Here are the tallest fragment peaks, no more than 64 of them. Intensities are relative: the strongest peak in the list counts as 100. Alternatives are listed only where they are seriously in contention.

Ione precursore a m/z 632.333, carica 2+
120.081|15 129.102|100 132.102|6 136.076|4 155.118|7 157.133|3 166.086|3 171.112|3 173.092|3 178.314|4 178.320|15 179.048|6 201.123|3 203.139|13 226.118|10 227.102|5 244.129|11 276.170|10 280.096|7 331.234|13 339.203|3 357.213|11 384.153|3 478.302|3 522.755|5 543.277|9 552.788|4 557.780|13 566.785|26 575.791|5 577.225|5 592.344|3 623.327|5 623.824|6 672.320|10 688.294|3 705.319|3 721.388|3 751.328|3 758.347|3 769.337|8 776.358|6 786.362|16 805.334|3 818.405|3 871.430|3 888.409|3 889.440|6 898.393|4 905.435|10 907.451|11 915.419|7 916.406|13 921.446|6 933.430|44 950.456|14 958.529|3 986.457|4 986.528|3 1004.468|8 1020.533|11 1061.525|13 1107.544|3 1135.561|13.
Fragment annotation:
132.10 y1
203.14 y2
331.23 y3
478.30 y4
592.34 y5
721.39 y6
907.45 y8
1020.53 y9
1135.56 y10
244.13 b2
357.21 b3
543.28 b5
672.32 b6
786.36 b7
933.43 b8
1061.53 b9
566.79 b10²⁺
889.44 y8-H2O
226.12 b2-H2O
227.10 b2-NH3
339.20 b3-H2O
769.34 b7-NH3
915.42 b8-H2O
916.41 b8-NH3
522.76 b9-NH3²⁺
557.78 b10-H2O²⁺
905.44 a8
623.33 precursor-H2O²⁺
623.82 precursor-NH3²⁺
171.11 internal LG
276.17 internal FK
120.08 imm(F)
Best candidate: KDLGEENFKAL
Confidence: 99%
Alternative assignments: -
From protein: Albumin (ALB, P02768) | Residues: 36-46 | Protein's organism: Homo sapiens | Precursor neutral mass: 1262.651 Da | Order not fixed by the main ion series: G4-E5

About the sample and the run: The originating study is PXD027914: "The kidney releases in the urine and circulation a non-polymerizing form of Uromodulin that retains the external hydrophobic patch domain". The biological material was derived from Homo sapiens. Sample conditions: method: Orbitrap Fusion Lumos, chymotrypsin digest, EThcD. For digestion, chymotrypsin was used. Frag. method: HCD.